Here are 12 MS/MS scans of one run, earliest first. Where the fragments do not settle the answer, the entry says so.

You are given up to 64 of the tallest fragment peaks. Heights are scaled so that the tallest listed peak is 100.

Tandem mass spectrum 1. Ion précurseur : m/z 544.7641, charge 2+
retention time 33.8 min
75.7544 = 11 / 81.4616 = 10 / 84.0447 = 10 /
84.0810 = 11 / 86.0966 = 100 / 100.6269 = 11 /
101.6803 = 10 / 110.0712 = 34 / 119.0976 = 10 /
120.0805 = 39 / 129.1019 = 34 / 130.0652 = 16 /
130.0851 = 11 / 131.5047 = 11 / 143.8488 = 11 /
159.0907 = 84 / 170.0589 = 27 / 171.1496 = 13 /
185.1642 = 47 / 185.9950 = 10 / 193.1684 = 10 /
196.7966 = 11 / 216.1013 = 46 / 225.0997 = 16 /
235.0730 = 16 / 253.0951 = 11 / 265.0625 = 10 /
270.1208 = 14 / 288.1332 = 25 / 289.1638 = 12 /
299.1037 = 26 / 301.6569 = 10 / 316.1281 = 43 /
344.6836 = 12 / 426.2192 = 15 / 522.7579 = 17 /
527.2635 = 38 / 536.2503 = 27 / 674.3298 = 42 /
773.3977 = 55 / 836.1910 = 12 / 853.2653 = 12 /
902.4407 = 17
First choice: WEVFTHGGR
Reliability: 99%
Modified residues: none
Monoisotopic mass: 1087.5199 Da
Share of listed intensity explained: 44%
Protein match: Imidazole glycerol phosphate synthase subunit HisF (hisF, A0A0K2G8I8)
Taxon: Nitrospira moscoviensis
Order not fixed by the main ion series: G7-R9
Assigned peaks: 289.1638 y(3) | 426.2192 y(4) | 527.2635 y(5) | 674.3298 y(6) | 773.3977 y(7) | 902.4407 y(8) | 316.1281 b(2) | 288.1332 a(2) | 536.2503 parent-17^2 | 84.0447 imm(E-18) | 110.0712 imm(H) | 120.0805 imm(F) | 159.0907 imm(W)

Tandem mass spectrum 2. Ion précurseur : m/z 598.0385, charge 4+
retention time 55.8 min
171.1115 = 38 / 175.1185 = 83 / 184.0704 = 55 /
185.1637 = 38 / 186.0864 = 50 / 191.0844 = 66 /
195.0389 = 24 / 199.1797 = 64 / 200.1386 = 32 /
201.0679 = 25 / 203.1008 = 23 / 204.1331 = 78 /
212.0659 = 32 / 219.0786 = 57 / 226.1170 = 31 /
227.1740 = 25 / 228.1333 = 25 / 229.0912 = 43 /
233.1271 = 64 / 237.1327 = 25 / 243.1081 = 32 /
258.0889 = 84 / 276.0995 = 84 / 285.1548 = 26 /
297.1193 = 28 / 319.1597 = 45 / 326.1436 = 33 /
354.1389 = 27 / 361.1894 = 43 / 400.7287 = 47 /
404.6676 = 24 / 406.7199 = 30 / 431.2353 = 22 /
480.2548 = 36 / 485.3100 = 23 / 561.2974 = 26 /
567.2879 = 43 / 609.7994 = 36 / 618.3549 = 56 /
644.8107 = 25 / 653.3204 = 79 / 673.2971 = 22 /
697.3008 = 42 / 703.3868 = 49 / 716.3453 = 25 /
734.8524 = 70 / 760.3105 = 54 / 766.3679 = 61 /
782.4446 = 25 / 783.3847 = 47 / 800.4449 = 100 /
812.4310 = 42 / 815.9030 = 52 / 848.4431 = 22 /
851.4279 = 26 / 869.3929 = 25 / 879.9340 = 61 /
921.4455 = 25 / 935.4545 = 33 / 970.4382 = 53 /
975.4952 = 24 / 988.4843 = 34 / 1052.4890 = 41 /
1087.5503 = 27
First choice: MSGLGGQGAVTAAHVMAM[Oxidation]AANKDGK
Reliability: 98%
Modified residues: oxidation on M18
Monoisotopic mass: 2388.1348 Da
Share of listed intensity explained: 37%
Protein match: Pyruvate:ferredoxin oxidoreductase gamma subunit (porC, A0A0K2G9G6)
Taxon: Nitrospira moscoviensis
Order not fixed by the main ion series: M1-S2, L4-Q7, T11-A13, H14-V15, A17-A20, N21-K22, G24-K25
Assigned peaks: 204.1331 y(2) | 319.1597 y(3) | 561.2974 y(5) | 921.4455 y(9) | 1052.4890 y(10) | 644.8107 y(12)^2 | 766.3679 y(15)^2 | 815.9030 y(16)^2 | 851.4279 y(17)^2 | 879.9340 y(18)^2 | 219.0786 b(2) | 276.0995 b(3) | 734.8524 b(16)^2 | 988.4843 y(10)-64 | 1087.5503 y(11)-64 | 935.4545 y(19)-17^2 | 201.0679 b(2)-18 | 258.0889 b(3)-18 | 191.0844 a(2) | 228.1333 internal GLG | 243.1081 internal GGQ | 285.1548 internal GLGG

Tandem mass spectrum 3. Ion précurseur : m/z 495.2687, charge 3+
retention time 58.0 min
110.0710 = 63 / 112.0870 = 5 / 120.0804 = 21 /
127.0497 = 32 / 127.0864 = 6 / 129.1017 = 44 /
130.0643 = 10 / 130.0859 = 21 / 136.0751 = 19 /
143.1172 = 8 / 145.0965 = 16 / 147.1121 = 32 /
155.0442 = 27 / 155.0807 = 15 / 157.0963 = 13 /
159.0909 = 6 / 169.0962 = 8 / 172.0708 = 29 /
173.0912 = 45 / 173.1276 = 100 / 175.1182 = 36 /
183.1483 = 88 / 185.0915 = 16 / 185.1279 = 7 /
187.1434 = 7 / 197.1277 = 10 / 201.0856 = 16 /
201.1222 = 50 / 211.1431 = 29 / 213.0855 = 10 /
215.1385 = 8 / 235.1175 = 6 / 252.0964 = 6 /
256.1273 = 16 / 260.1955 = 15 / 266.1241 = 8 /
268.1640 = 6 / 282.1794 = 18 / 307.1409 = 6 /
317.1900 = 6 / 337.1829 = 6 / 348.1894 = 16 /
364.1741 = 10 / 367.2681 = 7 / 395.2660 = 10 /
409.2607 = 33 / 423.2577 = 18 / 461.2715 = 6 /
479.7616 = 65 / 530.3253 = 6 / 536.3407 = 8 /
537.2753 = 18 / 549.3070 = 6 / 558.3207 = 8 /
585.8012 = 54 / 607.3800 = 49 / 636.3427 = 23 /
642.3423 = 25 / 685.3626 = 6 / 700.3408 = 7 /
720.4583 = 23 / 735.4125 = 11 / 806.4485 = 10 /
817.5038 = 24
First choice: TVLPDAGIEAWRR
Reliability: 90%
Modified residues: none
Monoisotopic mass: 1482.7943 Da
Share of listed intensity explained: 27%
Protein match: uroporphyrinogen-III C-methyltransferase (hemD, A0A0K2GBE6)
Taxon: Nitrospira moscoviensis
Order not fixed by the main ion series: T1-V2, A6-R12
Assigned peaks: 175.1182 y(1) | 479.7616 y(8)^2 | 537.2753 y(9)^2 | 585.8012 y(10)^2 | 642.3423 y(11)^2 | 201.1222 b(2) | 173.1276 a(2) | 112.0870 imm(R-17) | 159.0909 imm(W)

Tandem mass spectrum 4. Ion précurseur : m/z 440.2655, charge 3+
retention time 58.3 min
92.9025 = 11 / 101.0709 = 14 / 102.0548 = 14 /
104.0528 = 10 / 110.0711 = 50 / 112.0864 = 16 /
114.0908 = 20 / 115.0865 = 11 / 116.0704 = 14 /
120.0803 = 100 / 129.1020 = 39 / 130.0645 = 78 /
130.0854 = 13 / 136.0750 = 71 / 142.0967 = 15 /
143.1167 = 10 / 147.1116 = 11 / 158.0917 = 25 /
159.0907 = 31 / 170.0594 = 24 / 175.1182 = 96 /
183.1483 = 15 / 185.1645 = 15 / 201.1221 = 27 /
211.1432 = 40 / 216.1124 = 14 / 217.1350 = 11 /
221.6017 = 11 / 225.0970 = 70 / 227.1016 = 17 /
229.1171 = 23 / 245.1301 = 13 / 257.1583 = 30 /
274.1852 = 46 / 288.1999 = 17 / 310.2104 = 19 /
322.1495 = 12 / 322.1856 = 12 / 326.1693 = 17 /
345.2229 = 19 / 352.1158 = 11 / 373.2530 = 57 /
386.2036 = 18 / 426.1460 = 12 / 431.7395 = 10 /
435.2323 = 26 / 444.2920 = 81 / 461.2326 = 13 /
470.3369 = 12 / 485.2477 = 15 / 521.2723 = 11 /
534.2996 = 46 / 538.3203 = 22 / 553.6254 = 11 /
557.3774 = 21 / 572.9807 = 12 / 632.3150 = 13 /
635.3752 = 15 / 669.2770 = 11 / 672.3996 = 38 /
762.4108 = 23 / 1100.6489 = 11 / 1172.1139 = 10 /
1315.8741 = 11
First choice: SHPLVIDLAVVR
Reliability: 99%
Modified residues: none
Monoisotopic mass: 1317.7769 Da
Share of listed intensity explained: 42%
Protein match: PilZ domain-containing protein (NITMOv2_3916, A0A0K2GI58)
Taxon: Nitrospira moscoviensis
Order not fixed by the main ion series: S1-H2
Assigned peaks: 175.1182 y(1) | 274.1852 y(2) | 373.2530 y(3) | 444.2920 y(4) | 557.3774 y(5) | 672.3996 y(6) | 225.0970 b(2) | 322.1495 b(3) | 435.2323 b(4) | 534.2996 b(5) | 762.4108 b(7) | 158.0917 y(1)-17 | 257.1583 y(2)-17 | 310.2104 internal PLV | 538.3203 internal PLVID | 110.0711 imm(H) | 112.0864 imm(R-17)

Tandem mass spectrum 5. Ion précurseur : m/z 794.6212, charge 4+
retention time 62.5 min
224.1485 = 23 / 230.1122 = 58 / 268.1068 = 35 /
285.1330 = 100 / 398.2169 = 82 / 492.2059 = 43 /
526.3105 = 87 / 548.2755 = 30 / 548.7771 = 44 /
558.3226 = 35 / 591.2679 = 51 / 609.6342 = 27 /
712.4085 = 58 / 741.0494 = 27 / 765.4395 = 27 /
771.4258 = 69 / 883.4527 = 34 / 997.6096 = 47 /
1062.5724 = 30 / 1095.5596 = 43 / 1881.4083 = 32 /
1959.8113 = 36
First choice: FHLEPMETPVC[Carbamidomethyl]HM[Oxidation]AVVADPDGNSVTIHR
Reliability: 30%
Alternatives: FHLEPM[Oxidation]ETPVC[Carbamidomethyl]HMAVVADPDGNSVTIHR, 25%; anything else, 45%
Same sequence; the site is what is uncertain.
Assigned peaks for the leading candidate: 526.3105 y(4) | 712.4085 y(6) | 1095.5596 y(10) | 548.2755 y(10)^2 | 285.1330 b(2) | 398.2169 b(3)

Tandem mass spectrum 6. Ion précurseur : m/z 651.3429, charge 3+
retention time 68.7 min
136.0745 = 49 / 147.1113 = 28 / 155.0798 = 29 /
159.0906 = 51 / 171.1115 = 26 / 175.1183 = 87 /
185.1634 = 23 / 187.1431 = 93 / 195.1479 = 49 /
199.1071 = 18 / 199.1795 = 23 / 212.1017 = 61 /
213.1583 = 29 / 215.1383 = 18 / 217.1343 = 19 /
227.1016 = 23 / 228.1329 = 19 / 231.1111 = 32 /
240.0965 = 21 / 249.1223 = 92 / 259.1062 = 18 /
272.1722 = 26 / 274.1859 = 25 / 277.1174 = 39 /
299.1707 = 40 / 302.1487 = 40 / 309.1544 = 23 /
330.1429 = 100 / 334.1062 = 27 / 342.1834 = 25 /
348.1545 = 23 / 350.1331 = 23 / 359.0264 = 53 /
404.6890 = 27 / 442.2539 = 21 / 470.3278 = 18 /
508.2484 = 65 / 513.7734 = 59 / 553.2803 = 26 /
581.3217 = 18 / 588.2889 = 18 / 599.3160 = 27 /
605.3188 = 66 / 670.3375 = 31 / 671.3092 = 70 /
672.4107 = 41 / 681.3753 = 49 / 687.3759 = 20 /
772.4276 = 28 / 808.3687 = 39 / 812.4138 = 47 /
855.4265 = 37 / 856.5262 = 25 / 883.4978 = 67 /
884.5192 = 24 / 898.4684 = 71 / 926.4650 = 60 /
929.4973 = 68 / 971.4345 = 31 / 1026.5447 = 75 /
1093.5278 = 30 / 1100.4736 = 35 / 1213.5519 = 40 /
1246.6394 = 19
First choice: VRVEDAQGAPPNIPFWR
Reliability: 90%
Modified residues: none
Monoisotopic mass: 1951.0064 Da
Share of listed intensity explained: 26%
Protein match: Putative ATP-dependent DNA helicase Lhr (NITMOv2_1042, A0A0K2G950)
Taxon: Nitrospira moscoviensis
Order not fixed by the main ion series: V1-D5, A6-G8, P11-I13, P14-W16
Assigned peaks: 175.1183 y(1) | 605.3188 y(4) | 929.4973 y(7) | 1026.5447 y(8) | 513.7734 y(8)^2 | 599.3160 b(5) | 855.4265 b(8) | 926.4650 b(9) | 588.2889 y(4)-17 | 898.4684 a(9) | 309.1544 internal PPN | 159.0906 imm(W)
Probably co-isolated: KFSDMMIEYHYGFER [z=3] - 508.2484 y(4) | 671.3092 y(5) | 808.3687 y(6) | 971.4345 y(7) | 1100.4736 y(8) | 1213.5519 y(9)

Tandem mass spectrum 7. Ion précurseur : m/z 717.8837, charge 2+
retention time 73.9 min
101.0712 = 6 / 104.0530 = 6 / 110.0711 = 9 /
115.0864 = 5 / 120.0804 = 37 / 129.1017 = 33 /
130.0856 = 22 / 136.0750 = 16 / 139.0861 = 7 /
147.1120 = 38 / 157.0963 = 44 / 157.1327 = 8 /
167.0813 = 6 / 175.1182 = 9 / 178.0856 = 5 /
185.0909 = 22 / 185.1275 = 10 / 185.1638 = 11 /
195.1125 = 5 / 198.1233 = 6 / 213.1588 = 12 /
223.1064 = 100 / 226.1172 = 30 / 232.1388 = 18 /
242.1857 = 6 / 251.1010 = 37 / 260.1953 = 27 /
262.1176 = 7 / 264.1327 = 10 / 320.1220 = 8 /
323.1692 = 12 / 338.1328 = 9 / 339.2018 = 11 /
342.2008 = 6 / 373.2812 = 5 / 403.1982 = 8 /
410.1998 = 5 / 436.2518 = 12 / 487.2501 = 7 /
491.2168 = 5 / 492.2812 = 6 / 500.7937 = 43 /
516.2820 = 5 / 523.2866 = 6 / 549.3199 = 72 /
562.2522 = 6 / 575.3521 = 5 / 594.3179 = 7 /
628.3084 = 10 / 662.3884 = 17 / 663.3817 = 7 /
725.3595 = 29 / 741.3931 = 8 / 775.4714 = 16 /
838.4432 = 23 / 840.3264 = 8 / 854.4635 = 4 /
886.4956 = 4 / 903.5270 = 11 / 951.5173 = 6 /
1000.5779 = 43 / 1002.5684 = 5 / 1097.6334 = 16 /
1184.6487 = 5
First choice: SYSPPQISAMILK
Reliability: 99%
Modified residues: none
Monoisotopic mass: 1433.7588 Da
Share of listed intensity explained: 73%
Protein match: Chaperone protein DnaK (dnaK, A0A0K2GIK4)
Taxon: Nitrospira moscoviensis
Order not fixed by the main ion series: S1-Y2, A9-M10
Assigned peaks: 147.1120 y(1) | 260.1953 y(2) | 373.2812 y(3) | 575.3521 y(5) | 662.3884 y(6) | 775.4714 y(7) | 903.5270 y(8) | 1000.5779 y(9) | 500.7937 y(9)^2 | 1097.6334 y(10) | 549.3199 y(10)^2 | 251.1010 b(2) | 338.1328 b(3) | 129.1017 y(1)-18 | 130.0856 y(1)-17 | 242.1857 y(2)-18 | 886.4956 y(8)-17 | 492.2812 y(9)-17^2 | 320.1220 b(3)-18 | 223.1064 a(2) | 157.0963 internal SP-28 | 167.0813 internal SP-18 | 185.0909 internal SP | 195.1125 internal PP | 198.1233 internal PQ-28 | 226.1172 internal PQ | 323.1692 internal PPQ | 339.2018 internal PQI | 403.1982 internal ISAM | 410.1998 internal SPPQ | 436.2518 internal PPQI | 523.2866 internal PPQIS | 594.3179 internal PPQISA | 628.3084 internal PQISAM | 101.0712 imm(Q) | 104.0530 imm(M) | 136.0750 imm(Y)

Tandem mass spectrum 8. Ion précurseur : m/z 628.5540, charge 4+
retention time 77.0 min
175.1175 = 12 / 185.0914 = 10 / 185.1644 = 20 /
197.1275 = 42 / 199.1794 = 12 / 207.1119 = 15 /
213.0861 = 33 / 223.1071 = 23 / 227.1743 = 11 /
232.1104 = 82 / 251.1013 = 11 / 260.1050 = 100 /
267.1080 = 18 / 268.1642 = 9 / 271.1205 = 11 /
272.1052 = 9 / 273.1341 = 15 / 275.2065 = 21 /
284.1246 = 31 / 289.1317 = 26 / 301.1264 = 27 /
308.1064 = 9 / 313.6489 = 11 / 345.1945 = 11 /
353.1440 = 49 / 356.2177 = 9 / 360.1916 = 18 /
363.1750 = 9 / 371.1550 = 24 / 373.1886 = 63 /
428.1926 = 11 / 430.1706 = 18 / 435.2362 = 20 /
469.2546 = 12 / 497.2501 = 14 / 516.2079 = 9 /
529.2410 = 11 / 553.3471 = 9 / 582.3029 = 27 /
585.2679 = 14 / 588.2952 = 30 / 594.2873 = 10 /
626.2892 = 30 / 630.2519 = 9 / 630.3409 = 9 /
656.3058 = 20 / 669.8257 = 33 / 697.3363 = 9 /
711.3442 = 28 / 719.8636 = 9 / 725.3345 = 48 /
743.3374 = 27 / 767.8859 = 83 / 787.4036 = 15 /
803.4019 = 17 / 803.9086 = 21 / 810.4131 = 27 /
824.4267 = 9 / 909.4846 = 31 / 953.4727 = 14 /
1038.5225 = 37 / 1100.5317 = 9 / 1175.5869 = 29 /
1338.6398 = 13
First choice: C[Carbamidomethyl]VIPDASYAPVYHEVVEFC[Carbamidomethyl]KK
Reliability: 99%
Modified residues: carbamidomethylation on C1 and carbamidomethylation on C19
Monoisotopic mass: 2510.1974 Da
Share of listed intensity explained: 76%
Protein match: Isocitrate dehydrogenase [NADP] (idh, A0A0K2G8E9)
Taxon: Nitrospira moscoviensis
Order not fixed by the main ion series: C1-V2, P4-D5, P10-V11
Assigned peaks: 275.2065 y(2) | 435.2362 y(3) | 582.3029 y(4) | 711.3442 y(5) | 810.4131 y(6) | 909.4846 y(7) | 1038.5225 y(8) | 1175.5869 y(9) | 588.2952 y(9)^2 | 1338.6398 y(10) | 669.8257 y(10)^2 | 767.8859 y(12)^2 | 803.4019 y(13)^2 | 260.1050 b(2) | 373.1886 b(3) | 585.2679 b(5) | 656.3058 b(6) | 743.3374 b(7) | 232.1104 a(2) | 345.1945 a(3) | 185.0914 internal PD-28 | 197.1275 internal PV | 213.0861 internal PD | 223.1071 internal SY-28 | 251.1013 internal SY | 267.1080 internal HE | 268.1642 internal APV | 273.1341 internal YH-28 | 284.1246 internal PDA | 289.1317 internal C[Carbamidomethyl]K | 301.1264 internal YH | 308.1064 internal FC[Carbamidomethyl] | 360.1916 internal PVY | 371.1550 internal PDAS | 430.1706 internal YHE | 497.2501 internal PVYH | 529.2410 internal VYHE | 626.2892 internal PVYHE | 803.9086 y(13)^2 M+1

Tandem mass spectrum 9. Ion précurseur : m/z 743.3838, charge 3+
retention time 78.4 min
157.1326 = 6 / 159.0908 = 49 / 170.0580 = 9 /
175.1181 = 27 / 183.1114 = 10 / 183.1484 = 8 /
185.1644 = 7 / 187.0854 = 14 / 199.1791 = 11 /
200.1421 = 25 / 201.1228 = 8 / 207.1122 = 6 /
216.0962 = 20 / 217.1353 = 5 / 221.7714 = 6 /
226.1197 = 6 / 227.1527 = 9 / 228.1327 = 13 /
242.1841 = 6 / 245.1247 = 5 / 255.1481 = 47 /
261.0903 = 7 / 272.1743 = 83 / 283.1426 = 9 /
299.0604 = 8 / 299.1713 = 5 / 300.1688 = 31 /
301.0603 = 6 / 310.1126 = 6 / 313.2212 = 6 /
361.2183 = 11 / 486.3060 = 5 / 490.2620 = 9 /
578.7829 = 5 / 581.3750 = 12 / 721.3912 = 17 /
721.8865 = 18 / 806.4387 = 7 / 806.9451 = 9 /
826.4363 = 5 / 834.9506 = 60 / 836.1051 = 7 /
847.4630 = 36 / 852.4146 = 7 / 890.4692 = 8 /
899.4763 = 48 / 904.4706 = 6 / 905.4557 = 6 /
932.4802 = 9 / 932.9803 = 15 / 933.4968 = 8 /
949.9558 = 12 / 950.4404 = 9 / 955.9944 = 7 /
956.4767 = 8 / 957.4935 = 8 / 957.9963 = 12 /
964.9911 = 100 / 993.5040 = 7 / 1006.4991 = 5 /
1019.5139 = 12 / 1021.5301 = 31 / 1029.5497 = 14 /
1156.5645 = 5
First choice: WLMEGGIGQARPLSIEEVSR
Reliability: 99%
Modified residues: none
Monoisotopic mass: 2227.1419 Da
Share of listed intensity explained: 59%
Protein match: Pyrophosphate--fructose 6-phosphate 1-phosphotransferase (pfp, A0A0K2GGX4)
Taxon: Nitrospira moscoviensis
Order not fixed by the main ion series: G6-I7, G8-R11, P12-E16, V18-S19
Assigned peaks: 175.1181 y(1) | 361.2183 y(3) | 490.2620 y(4) | 1029.5497 y(9) | 721.3912 y(13)^2 | 806.4387 y(15)^2 | 834.9506 y(16)^2 | 899.4763 y(17)^2 | 964.9911 y(18)^2 | 1021.5301 y(19)^2 | 300.1688 b(2) | 245.1247 y(2)-17 | 826.4363 y(16)-17^2 | 890.4692 y(17)-18^2 | 955.9944 y(18)-18^2 | 956.4767 y(18)-17^2 | 272.1743 a(2) | 183.1114 internal LS-18 | 201.1228 internal LS | 228.1327 internal GGI | 261.0903 internal ME | 299.1713 internal IGQ | 159.0908 imm(W) | 721.8865 y(13)^2 M+1 | 806.9451 y(15)^2 M+1

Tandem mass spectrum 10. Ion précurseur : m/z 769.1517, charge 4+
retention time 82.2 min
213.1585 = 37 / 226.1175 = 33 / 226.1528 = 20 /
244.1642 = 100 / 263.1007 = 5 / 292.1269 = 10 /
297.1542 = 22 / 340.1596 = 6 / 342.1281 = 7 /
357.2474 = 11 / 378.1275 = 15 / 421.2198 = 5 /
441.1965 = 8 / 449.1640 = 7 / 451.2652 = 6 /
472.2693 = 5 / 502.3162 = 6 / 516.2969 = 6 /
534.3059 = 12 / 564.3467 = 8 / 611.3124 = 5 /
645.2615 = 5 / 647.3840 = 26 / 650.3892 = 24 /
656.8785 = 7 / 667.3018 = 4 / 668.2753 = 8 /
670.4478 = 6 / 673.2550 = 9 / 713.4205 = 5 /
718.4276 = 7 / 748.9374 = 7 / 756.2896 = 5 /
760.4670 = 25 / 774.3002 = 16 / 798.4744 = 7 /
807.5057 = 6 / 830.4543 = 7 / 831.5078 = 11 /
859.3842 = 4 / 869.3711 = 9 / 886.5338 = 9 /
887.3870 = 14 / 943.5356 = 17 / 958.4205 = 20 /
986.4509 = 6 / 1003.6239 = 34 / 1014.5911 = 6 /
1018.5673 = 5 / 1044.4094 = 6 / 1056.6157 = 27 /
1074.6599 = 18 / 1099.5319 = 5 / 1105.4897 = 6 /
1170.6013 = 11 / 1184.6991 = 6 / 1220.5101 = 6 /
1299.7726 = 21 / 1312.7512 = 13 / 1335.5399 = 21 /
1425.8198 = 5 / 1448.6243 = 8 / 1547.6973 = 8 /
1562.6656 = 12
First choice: VIYQDEHTLAFDDINPQAPVHSLIIPK
Reliability: 90%
Modified residues: none
Monoisotopic mass: 3072.5920 Da
Share of listed intensity explained: 48%
Protein match: Putative HIT-like protein (NITMOv2_0845, A0A0K2G8L1)
Taxon: Nitrospira moscoviensis
Order not fixed by the main ion series: V1-I2, Y3-T8, A10-D13, I14-N15, P16-Q17, P19-V20, S22-I24, P26-K27
Assigned peaks: 244.1642 y(2) | 357.2474 y(3) | 670.4478 y(6) | 807.5057 y(7) | 1003.6239 y(9) | 502.3162 y(9)^2 | 1074.6599 y(10) | 1299.7726 y(12) | 650.3892 y(12)^2 | 213.1585 b(2) | 986.4509 b(8) | 1099.5319 b(9) | 1547.6973 b(13) | 226.1528 y(2)-18 | 1184.6991 y(11)-18 | 297.1542 internal PQA | 340.1596 internal NPQ | 378.1275 internal FDD | 421.2198 internal PVHS | 449.1640 internal AFDD | 451.2652 internal HSLI | 647.3840 internal PVHSLI

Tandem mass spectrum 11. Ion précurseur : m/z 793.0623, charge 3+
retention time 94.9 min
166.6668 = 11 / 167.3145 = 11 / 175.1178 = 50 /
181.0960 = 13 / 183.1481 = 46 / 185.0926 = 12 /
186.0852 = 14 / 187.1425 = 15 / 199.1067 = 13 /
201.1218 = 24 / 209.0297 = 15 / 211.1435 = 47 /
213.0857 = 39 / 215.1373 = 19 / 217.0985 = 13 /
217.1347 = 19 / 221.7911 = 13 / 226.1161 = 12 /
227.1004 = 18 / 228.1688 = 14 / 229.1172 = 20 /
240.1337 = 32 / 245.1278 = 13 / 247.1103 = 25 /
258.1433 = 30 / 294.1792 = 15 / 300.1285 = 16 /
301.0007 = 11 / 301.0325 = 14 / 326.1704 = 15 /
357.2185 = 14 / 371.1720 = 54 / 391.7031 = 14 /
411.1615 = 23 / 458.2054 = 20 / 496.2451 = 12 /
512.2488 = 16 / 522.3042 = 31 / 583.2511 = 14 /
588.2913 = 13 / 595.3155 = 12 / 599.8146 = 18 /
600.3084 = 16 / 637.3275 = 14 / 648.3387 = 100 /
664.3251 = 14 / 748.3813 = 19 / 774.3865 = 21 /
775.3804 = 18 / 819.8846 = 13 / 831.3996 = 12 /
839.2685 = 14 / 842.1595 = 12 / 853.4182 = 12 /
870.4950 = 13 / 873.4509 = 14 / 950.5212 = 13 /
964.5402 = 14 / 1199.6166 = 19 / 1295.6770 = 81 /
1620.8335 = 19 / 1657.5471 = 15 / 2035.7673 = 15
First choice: SAVEPLC[Carbamidomethyl]PDIPPDIVHDFISR
Reliability: 90%
Modified residues: carbamidomethylation on C7
Monoisotopic mass: 2376.1784 Da
Share of listed intensity explained: 39%
Protein match: Putative (Glutamate-ammonia-ligase) adenylyltransferase, subunit A (Modular protein) (NITMOv2_1289, A0A0K2GAU2)
Taxon: Nitrospira moscoviensis
Order not fixed by the main ion series: S1-V3, E4-C7, P8-I10, P12-I14, F18-S20
Assigned peaks: 175.1178 y(1) | 522.3042 y(4) | 637.3275 y(5) | 774.3865 y(6) | 873.4509 y(7) | 599.8146 y(10)^2 | 1295.6770 y(11) | 648.3387 y(11)^2 | 1620.8335 y(14) | 258.1433 b(3) | 245.1278 y(2)-17 | 357.2185 y(3)-18 | 240.1337 b(3)-18 | 326.1704 internal VEP | 371.1720 internal PLC[Carbamidomethyl] | 583.2511 internal PLC[Carbamidomethyl]PD

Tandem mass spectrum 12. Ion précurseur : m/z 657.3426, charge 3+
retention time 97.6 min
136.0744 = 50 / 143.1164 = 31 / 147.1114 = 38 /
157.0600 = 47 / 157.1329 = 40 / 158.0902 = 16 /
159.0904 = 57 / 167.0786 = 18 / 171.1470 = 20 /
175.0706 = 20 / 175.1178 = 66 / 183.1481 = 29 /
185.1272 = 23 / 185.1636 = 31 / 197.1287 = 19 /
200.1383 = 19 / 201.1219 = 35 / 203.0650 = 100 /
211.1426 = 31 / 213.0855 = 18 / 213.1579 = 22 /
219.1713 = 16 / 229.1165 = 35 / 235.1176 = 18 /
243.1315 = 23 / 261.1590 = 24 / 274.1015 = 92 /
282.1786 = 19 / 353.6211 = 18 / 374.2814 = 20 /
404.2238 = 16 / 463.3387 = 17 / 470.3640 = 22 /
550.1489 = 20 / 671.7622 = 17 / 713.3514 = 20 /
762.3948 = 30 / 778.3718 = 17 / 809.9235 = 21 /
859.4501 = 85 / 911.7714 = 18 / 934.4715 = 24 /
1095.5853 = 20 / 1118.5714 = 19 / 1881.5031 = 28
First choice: SDALEVFLVHPGGPFWAK
Reliability: 90%
Modified residues: none
Monoisotopic mass: 1969.0098 Da
Share of listed intensity explained: 37%
Protein match: Phosphohydrolase (NITMOv2_2011, A0A0K2GBV8)
Taxon: Nitrospira moscoviensis
Order not fixed by the main ion series: S1-D2, L4-L8, V9-H10, G12-F15, W16-A17
Assigned peaks: 147.1114 y(1) | 404.2238 y(3) | 762.3948 y(7) | 859.4501 y(8) | 1095.5853 y(10) | 203.0650 b(2) | 274.1015 b(3) | 200.1383 y(2)-18 | 201.1219 y(2)-17 | 175.0706 a(2) | 159.0904 imm(W)

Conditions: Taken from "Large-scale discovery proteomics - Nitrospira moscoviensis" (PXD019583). Organism(s): Nitrospira moscoviensis. Experimental condition: run type: fraction series; strain: M-1; genome: NZ_CP011801.1; material: cells; medium: NOB mineral salts medium with nitrite; setting: membrane bioreactor, steady state; extract: soluble protein fraction, high pH reversed-phase fractionated; fraction: high pH fraction 6. Proteins were digested with trypsin. Acquisition instrument: Q Exactive.